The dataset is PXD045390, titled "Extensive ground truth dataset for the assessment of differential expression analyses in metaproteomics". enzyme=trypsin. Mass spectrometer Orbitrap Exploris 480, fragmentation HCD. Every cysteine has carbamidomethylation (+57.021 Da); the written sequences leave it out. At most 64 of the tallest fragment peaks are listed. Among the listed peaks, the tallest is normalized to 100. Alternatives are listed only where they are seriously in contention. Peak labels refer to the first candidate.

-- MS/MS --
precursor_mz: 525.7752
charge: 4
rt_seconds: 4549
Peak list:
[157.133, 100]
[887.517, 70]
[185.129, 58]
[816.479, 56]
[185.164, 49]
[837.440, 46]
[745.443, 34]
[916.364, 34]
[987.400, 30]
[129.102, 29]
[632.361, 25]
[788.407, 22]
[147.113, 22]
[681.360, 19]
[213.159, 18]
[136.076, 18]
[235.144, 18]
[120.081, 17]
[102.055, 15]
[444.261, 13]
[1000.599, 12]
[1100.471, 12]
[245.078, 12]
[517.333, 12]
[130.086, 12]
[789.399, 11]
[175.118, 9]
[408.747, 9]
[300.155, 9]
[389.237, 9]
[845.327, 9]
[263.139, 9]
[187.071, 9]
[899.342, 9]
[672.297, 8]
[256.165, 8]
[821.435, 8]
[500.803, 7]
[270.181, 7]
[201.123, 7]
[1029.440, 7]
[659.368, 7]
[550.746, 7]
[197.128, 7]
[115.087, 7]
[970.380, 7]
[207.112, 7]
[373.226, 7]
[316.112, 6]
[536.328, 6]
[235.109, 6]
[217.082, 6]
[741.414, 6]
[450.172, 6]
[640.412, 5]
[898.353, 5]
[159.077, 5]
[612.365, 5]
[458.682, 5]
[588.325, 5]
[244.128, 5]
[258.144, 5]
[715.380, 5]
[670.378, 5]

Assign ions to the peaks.
157.133,a2
887.517,y8
185.129,b2
816.479,y7
745.443,y6
129.102,y1-H2O
632.361,y5
147.113,y1
102.055,imm(E)
444.261,y8++
1000.599,y9
1100.471,b10
245.078,internal-DE
517.333,y4
130.086,y1-NH3
408.747,y7++
300.155,b3
389.237,y3
187.071,internal-AD
256.165,internal-ALA
500.803,y9++
1029.440,b9
550.746,b10++
373.226,y6++
316.112,internal-ADE
536.328,y10++
217.082,internal-DE-CO
159.077,internal-AD-CO
244.128,internal-DK
258.144,y2-H2O
715.380,y13++

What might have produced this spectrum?
LADENKNDEALAALDKLEK
Probability: 99%
Alternatives: none close

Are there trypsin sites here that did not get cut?
The sequence shows 2: after K6 and K16.

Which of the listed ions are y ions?
y1, y3, y4, y5, y6, y7, y8, y9, y10 and y13.